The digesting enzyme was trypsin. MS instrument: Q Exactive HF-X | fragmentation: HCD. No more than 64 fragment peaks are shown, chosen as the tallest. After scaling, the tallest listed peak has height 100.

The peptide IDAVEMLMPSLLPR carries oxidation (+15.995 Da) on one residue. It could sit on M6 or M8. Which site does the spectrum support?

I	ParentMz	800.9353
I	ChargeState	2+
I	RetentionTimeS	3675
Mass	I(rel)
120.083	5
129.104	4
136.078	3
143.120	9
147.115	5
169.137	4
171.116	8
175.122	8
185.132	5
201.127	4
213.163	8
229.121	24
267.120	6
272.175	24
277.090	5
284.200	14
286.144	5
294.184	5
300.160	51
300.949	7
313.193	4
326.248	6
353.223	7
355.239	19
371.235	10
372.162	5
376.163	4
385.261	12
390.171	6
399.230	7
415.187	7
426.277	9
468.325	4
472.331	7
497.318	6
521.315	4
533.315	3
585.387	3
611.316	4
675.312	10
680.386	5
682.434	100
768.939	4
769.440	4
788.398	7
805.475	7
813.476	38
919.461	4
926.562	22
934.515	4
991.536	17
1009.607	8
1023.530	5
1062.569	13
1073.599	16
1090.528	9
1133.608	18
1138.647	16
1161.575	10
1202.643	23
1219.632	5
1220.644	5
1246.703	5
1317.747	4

Modification site M6, peptide IDAVEM[+15.9949]LMPSLLPR. It is M6, and not M8, that fits b6+ at 675.312, y7+ at 813.476 and y8+ at 926.562.

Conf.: 0.99
Ions assigned:
682.434: y6+
300.160: b3+
813.476: y7+
272.175: y2+
229.121: b2+
1202.643: y10+
926.562: y8+
1138.647: y10-CH4SO+
1073.599: y9+
385.261: y3+
371.235: a4+
675.312: b6+
143.120: internal-AV-CO
1009.607: y9-CH4SO+
175.122: y1+
171.116: internal-AV
399.230: b4+
788.398: b7+
415.187: internal-DAVE
286.144: internal-DAV
277.090: internal-EM[+15.9949]
769.440: parent-CH4SO++ M+1
201.127: a2+
768.939: parent-CH4SO++
611.316: b6-CH4SO+